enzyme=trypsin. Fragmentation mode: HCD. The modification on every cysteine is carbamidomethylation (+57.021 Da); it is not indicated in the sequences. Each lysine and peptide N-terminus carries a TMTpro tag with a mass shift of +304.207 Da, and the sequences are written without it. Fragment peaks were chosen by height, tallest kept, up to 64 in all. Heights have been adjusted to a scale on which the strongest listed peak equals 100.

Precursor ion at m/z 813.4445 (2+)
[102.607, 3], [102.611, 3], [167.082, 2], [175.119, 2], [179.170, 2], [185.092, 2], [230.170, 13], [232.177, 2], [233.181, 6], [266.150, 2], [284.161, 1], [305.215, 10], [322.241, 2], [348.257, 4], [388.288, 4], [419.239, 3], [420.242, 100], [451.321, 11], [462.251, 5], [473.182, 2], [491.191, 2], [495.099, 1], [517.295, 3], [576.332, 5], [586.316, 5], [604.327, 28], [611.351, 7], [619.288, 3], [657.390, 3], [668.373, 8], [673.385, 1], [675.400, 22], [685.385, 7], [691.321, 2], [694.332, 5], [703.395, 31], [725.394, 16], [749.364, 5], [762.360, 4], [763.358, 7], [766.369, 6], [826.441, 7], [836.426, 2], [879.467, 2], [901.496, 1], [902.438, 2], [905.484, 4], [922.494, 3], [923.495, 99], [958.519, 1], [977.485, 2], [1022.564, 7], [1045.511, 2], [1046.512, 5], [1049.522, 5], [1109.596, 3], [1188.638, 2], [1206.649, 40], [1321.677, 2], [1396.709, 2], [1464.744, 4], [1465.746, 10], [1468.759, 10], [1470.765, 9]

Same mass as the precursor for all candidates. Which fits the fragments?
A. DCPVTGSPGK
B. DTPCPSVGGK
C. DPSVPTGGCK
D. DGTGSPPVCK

Option: C; peptide: DPSVPTGGCK.

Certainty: confident, 99%
Identified fragments: internal-PS-H2O at 167.082 | internal-PS at 185.092 | internal-PSV-H2O at 266.150 | internal-PSV at 284.161 | intact tag at 305.215 | b1 at 420.242 | y1 at 451.321 | y6 2+ at 462.251 | internal-PTGGC at 473.182 | b2 at 517.295 | a3 at 576.332 | b3-H2O at 586.316 | b3 at 604.327 | y2 at 611.351 | y3 at 668.373 | a4 at 675.400 | b4-H2O at 685.385 | b4 at 703.395 | y4 at 725.394 | y5 at 826.441 | b6 at 901.496 | y6-H2O at 905.484 | y6 at 923.495 | b7 at 958.519 | y7 at 1022.564 | y8 at 1109.596 | y9-H2O at 1188.638 | y9 at 1206.649